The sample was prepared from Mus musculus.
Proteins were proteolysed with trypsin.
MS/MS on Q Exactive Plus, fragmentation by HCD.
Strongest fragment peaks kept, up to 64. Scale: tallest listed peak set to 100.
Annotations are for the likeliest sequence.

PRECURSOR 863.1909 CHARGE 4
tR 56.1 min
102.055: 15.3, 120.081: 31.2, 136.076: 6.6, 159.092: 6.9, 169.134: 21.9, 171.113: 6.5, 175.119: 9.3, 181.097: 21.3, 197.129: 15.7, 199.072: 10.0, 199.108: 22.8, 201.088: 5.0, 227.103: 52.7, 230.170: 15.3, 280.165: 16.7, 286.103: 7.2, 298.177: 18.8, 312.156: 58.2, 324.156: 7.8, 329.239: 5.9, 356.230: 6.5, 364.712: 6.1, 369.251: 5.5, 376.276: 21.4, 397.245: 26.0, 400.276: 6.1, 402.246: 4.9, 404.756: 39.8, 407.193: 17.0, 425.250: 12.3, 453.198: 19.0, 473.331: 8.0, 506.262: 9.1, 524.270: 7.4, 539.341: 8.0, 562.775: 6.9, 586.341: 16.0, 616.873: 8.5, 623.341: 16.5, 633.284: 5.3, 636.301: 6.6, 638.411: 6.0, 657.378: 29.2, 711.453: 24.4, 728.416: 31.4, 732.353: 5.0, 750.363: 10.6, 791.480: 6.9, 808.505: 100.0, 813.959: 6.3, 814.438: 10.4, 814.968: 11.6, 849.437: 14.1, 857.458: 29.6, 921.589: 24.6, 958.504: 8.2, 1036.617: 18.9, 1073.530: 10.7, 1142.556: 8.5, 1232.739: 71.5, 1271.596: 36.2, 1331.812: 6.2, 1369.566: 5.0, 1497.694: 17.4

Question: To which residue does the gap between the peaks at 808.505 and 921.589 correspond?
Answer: The gap comes to 113.084. The residue that fits is leucine or isoleucine (L/I), residue mass 113.084.

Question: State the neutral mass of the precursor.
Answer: It is 3448.734 Da, since (m/z − 1.00728) × 4 gives that value.

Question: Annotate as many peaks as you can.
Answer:
- imm E, 102.055
- int VP-CO, 169.134
- int PT-CO, 171.113
- y1, 175.119
- int PT-H2O, 181.097
- int VP, 197.129
- int PT, 199.108
- int EA, 201.088
- int EP, 227.103
- intact tag, 230.170
- int PTV-H2O, 280.165
- int PTV, 298.177
- int PVD, 312.156
- int PEP, 324.156
- b1, 329.239
- y6^2, 356.230
- int PTVV, 397.245
- b2, 400.276
- y3, 402.246
- y7^2, 404.756
- int EPEP, 453.198
- int PEPTV, 524.270
- b4, 586.341
- y11^2, 616.873
- int PEPTVV, 623.341
- b5, 657.378
- y6, 711.453
- b6, 728.416
- y7-NH3, 791.480
- y7, 808.505
- b7, 857.458
- y8, 921.589
- b8, 958.504
- y9, 1036.617
- b9, 1073.530
- b10-H3PO4, 1142.556
- y11, 1232.739
- b11-H3PO4, 1271.596
- y12, 1331.812
- b11, 1369.566
- b13-H3PO4, 1497.694

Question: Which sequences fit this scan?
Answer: [TMT6plex]-VAGEAAETDS[Phospho]EPEPEPTVVPVDLPPLVVQR
Confidence: 0.98

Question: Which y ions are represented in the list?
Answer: y1, y3, y6, y7, y8, y9, y11 and y12.